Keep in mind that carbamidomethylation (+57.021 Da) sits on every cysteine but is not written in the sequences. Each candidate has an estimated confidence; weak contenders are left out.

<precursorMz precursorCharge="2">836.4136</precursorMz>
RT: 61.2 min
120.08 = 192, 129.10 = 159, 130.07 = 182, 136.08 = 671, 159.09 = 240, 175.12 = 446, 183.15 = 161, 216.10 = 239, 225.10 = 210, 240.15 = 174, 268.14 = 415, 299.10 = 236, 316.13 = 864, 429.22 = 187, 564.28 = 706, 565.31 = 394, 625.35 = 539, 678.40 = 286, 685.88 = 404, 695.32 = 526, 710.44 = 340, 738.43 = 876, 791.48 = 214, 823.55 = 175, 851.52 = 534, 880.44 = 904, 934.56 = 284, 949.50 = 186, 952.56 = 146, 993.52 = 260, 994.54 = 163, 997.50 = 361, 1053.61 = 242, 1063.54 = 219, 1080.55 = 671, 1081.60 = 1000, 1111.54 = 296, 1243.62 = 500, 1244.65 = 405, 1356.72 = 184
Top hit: WEIYSLGKMPYER
How sure: firm
Elemental formula: C78H114N18O21S | Calculated monoisotopic mass: 1670.8127 Da | Matched intensity: 41% | Backbone bonds with an ion: 8 of 12 | From protein: Tyrosine-protein kinase BTK (BTK, Q06187) | Residues: 588-600 | Neutral mass: 1670.813 Da | Stretches of unproven order: W1-E2, G7-K8, P10-E12
Interpreted peaks:
136.08 imm(Y)
159.09 imm(W)
175.12 y1
316.13 b2
429.22 b3
564.28 y4
695.32 y5
880.44 y7
993.52 y8
1063.54 y9-NH3
1080.55 y9
1243.62 y10

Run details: The sample was obtained from Homo sapiens. Which fragmentation method? HCD.